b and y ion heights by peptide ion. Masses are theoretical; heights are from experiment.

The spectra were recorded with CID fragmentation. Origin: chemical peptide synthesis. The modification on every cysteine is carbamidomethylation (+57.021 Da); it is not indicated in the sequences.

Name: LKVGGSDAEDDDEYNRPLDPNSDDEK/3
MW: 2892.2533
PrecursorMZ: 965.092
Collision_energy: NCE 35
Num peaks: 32
341.255 20 b3
391.182 20 y3
398.276 10 b4
542.330 20 b6
601.762 10 b12++
643.305 30 y11++
657.357 50 b7
781.858 50 y13++
804.337 909 y7
804.837 360 b15++
846.379 190 y14++
857.436 40 b9
882.887 80 b16++
903.892 60 y15++
919.364 40 y8
972.463 20 b10
1018.919 40 y17++
1045.469 999 b19++
1083.441 40 y18++
1087.490 60 b11
1118.959 100 y19++
1129.501 50 y10
1176.473 60 y20++
1194.533 20 b22++
1202.517 70 b12
1219.989 40 y21++
1248.500 80 y22++
1252.046 90 b23++
1277.010 380 y23++
1309.560 270 b24++
1326.544 699 y24++
1331.560 20 b13

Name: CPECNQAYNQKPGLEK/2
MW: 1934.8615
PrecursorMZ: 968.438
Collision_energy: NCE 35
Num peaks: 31
387.133 62 b3
389.239 49 y3
446.261 37 y4
543.314 999 y5
547.164 86 b4
574.309 12 y10++
638.338 12 y11++
661.207 111 b5
671.409 173 y6
695.360 37 y12++
774.322 25 b13++
775.375 74 y13++
789.265 148 b6
799.467 123 y7
830.864 160 b14++
839.896 210 y14++
860.303 160 b7
888.423 123 y15++
913.510 407 y8
1023.366 197 b8
1076.573 210 y9
1137.409 136 b9
1147.611 234 y10
1265.467 99 b10
1275.669 74 y11
1389.712 74 y12
1393.562 222 b11
1490.615 25 b12
1549.743 74 y13
1678.785 86 y14
1789.763 25 b15

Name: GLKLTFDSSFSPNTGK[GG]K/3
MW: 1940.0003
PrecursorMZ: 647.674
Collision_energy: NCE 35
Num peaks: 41
206.650 20 b4++
274.164 70 y4++
299.208 20 b3
330.708 30 b6++
379.711 569 y6++
388.221 20 b7++
389.251 30 y2
412.292 80 b4
423.227 280 y7++
431.737 30 b8++
446.272 100 y3
475.253 20 b9++
496.762 120 y8++
513.340 120 b5
540.278 120 y9++
547.320 170 y4
548.787 100 b10++
583.794 240 y10++
592.303 270 b11++
641.307 60 y11++
660.408 30 b6
661.363 140 y5
697.851 40 b13++
714.841 100 y12++
748.375 60 b14++
758.416 999 y6
765.365 130 y13++
775.435 150 b7
776.886 90 b15++
821.907 300 y14++
845.448 490 y7
862.467 160 b8
885.955 90 y15++
897.955 200 b16++
942.497 20 y16++
949.499 140 b9
992.516 80 y8
1079.548 30 y9
1096.567 140 b10
1166.580 30 y10
1183.599 190 b11

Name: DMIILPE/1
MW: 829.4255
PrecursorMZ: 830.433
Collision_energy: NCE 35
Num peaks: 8
245.113 20 y2
247.075 10 b2
358.197 60 y3
360.159 110 b3
471.281 20 y4
473.243 350 b4
586.327 999 b5
683.380 10 b6

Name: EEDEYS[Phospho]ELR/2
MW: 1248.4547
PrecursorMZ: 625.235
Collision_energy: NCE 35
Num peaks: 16
175.119 10 y1
259.092 50 b2
288.203 220 y2
292.626 10 y4++
374.119 30 b3
417.246 120 y3
438.679 60 y6++
496.192 380 y7++
503.162 70 b4
584.244 999 y4
666.225 30 b5
747.307 889 y5
833.224 30 b6
876.350 30 y6
991.377 230 y7
1075.350 20 b8

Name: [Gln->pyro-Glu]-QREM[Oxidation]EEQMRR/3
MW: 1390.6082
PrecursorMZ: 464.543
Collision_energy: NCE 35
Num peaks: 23
166.114 20 y2++
175.119 170 y1
199.095 10 b3++
231.634 20 y3++
268.140 140 b2
272.613 50 b4++
295.663 490 y4++
331.220 20 y2
337.134 80 b5++
360.185 999 y5++
397.183 150 b3
401.655 80 b6++
424.706 140 y6++
498.223 180 y7++
531.205 200 b8++
544.218 100 b4
562.745 230 y8++
590.319 70 y4
609.255 430 b9++
640.795 10 y9++
673.261 230 b5
802.304 110 b6
930.362 20 b7

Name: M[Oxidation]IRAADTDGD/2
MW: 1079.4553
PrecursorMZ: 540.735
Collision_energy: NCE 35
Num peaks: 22
191.066 130 y2
261.127 60 b2
306.093 120 y3
337.668 40 b6++
388.192 100 b7++
407.141 180 y4
410.675 70 y8++
417.228 180 b3
445.705 629 b8++
467.217 220 y9++
474.216 999 b9++
488.265 130 b4
522.168 539 y5
559.302 420 b5
593.205 70 y6
664.242 120 y7
674.329 440 b6
775.377 350 b7
820.343 140 y8
890.404 470 b8
933.427 50 y9
947.425 90 b9

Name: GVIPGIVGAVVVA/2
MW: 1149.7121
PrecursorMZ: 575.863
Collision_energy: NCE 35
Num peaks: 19
189.123 30 y2
270.181 260 b3
288.192 20 y3
367.234 10 b4
387.260 30 y4
424.255 20 b5
458.297 30 y5
515.319 180 y6
537.340 729 b6
614.387 769 y7
636.408 210 b7
693.429 20 b8
727.471 20 y8
764.466 60 b9
784.493 40 y9
863.535 80 b10
881.545 999 y10
962.603 180 b11
1061.672 10 b12

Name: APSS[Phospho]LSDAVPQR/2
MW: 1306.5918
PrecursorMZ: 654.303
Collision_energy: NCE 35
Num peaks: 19
303.178 20 y2
343.185 20 y6++
400.230 999 y3
423.128 20 b4
499.299 100 y4
526.742 80 y9++
536.212 30 b5
570.336 160 y5
618.785 120 y11++
623.244 60 b6
685.363 90 y6
738.271 50 b7
772.395 150 y7
809.308 40 b8
885.479 30 y8
908.376 170 b9
1005.429 10 b10
1133.487 10 b11
1139.509 20 y10

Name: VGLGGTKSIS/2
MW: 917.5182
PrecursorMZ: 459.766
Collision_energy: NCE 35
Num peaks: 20
157.097 50 b2
219.134 100 y2
270.181 160 b3
306.166 40 y3
327.203 120 b4
350.703 80 b8++
381.721 500 y8++
384.224 390 b5
407.245 559 b9++
410.232 40 y9++
434.261 70 y4
485.272 70 b6
535.309 90 y5
592.330 290 y6
613.367 180 b7
649.352 749 y7
700.399 589 b8
762.436 160 y8
813.483 999 b9
819.457 140 y9

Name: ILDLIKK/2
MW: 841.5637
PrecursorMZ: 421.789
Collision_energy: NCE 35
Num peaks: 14
147.113 60 y1
227.175 220 b2
275.208 40 y2
308.705 120 y5++
342.202 360 b3
348.736 10 b6++
365.247 410 y6++
388.292 60 y3
455.286 170 b4
501.376 130 y4
568.370 80 b5
616.403 999 y5
696.465 20 b6
729.487 310 y6

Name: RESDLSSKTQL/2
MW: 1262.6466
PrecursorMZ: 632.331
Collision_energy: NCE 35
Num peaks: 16
260.160 94 y2
361.208 219 y3
373.183 62 b3
446.243 125 y8++
488.210 999 b4
489.303 219 y4
502.754 94 b9++
554.280 250 y10++
566.783 749 b10++
576.335 343 y5
601.294 593 b5
688.326 343 b6
775.358 250 b7
776.451 531 y7
903.453 905 b8
1004.501 156 b9